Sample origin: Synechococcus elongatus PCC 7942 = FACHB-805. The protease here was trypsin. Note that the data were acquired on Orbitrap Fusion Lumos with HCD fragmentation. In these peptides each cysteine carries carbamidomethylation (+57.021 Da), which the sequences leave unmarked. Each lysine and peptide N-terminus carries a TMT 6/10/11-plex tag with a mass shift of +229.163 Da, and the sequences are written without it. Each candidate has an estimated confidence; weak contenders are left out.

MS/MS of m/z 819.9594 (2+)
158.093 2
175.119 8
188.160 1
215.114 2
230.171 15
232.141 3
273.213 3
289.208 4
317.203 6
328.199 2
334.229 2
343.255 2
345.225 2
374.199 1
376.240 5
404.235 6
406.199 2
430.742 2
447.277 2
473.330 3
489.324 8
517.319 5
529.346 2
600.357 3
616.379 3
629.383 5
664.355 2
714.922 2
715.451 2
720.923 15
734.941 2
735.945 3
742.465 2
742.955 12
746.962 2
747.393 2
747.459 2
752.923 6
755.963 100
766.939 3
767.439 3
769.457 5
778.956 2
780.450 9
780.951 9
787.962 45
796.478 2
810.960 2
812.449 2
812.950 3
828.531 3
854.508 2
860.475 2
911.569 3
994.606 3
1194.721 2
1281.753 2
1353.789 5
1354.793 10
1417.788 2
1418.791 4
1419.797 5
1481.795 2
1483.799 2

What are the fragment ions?
precursor-CH4SO²⁺ 787.962; tag ion 230.171; y1 175.119; a3 489.324; b2 404.235; b1 317.203; b3 517.319; a2 376.240; a1 289.208; b4-CH4SO 600.357; y6 616.379; y2 232.141; y8 828.531; y9-CH4SO 911.569; y7 715.451; y2-NH3 215.114; precursor-H2O²⁺ 810.960; y5 529.346; y3 345.225; b6-CH4SO 860.475; b4 664.355; y3-NH3 328.199; b5-CH4SO 747.393; y1-NH3 158.093

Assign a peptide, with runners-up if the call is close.
SSLM[Oxidation]M[Oxidation]LVSALIGR (secure, 99%)